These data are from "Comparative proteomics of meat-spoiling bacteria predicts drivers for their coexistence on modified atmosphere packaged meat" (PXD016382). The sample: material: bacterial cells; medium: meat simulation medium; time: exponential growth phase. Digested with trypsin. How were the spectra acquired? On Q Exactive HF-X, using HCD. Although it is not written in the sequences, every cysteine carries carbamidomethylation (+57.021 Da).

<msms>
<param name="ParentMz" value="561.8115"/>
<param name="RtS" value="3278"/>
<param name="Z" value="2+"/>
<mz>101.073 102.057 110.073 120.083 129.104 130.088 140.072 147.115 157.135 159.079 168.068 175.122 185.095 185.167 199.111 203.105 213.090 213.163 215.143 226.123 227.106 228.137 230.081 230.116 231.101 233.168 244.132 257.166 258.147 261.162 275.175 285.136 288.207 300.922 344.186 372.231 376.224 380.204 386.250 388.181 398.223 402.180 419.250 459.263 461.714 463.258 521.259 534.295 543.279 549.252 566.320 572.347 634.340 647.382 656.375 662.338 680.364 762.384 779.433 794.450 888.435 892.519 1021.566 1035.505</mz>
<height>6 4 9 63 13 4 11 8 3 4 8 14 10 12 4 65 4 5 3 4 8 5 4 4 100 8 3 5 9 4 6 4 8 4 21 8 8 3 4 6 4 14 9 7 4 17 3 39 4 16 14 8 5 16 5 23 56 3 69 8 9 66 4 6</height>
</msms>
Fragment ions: y1 = 175.122; y2 = 288.207; y3 = 419.250; y4 = 566.320; y5 = 680.364; y6 = 779.433; y7 = 892.519; y8 = 1021.566; b2 = 231.101; b3 = 344.186; b2-H2O = 213.090; a2 = 203.105; int(IV-CO) = 185.167; int(IV) = 213.163; E immonium = 102.057; F immonium = 120.083
Top candidate: TEIVNFMIR (99%)
Mods: none; Monoisotopic mass: 1121.5903 Da; Matched intensity: 58%; Bond coverage: 8 of 8; Taxon: Carnobacterium maltaromaticum; Measured neutral mass: 1121.608 Da; Order not fixed by the main ion series: none